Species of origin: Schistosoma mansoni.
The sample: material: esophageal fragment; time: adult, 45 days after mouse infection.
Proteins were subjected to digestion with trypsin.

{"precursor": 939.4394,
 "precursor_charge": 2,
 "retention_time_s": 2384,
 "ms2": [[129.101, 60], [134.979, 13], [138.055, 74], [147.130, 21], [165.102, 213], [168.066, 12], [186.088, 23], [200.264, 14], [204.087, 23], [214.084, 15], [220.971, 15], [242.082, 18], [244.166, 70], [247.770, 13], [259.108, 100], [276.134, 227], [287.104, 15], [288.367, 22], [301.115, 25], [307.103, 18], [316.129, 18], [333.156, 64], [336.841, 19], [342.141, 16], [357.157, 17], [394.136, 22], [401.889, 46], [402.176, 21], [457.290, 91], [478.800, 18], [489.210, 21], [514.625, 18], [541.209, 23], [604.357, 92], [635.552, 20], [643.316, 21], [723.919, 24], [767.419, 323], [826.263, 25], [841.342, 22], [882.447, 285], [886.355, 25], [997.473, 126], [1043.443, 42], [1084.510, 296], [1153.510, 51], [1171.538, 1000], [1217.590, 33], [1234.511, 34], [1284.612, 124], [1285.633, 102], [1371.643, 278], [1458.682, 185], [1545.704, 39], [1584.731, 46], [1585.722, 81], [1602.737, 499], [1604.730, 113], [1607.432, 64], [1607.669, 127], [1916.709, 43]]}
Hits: {"FQGSSSISSDDYFGRPK": 0.99}
PTMs: none
Formula: C82H120N22O29
Error: +2.7 ppm
Explained intensity: 74%
Cleavages seen: 13 of 16
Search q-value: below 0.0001
Source protein: Putative arf gtpase-activating protein (A0A3Q0KTV1)
Position in protein: 472-488
Taxon: Schistosoma mansoni
Order not shown by the fragments: F1-Q2, G14-R15, P16-K17
Ion assignments: y2 (244.17), y4 (457.29), y5 (604.36), y6 (767.42), y7 (882.45), y8 (997.47), y9 (1084.51), y10 (1171.54), y11 (1284.61), y12 (1371.64), y13 (1458.68), y14 (1545.70), y15 (1602.74), b2 (276.13), b3 (333.16), y1-18 (129.10), y15-18 (1584.73), y15-17 (1585.72), b2-17 (259.11), b3-17 (316.13), b4-18 (402.18), b5-18 (489.21), internal QG (186.09)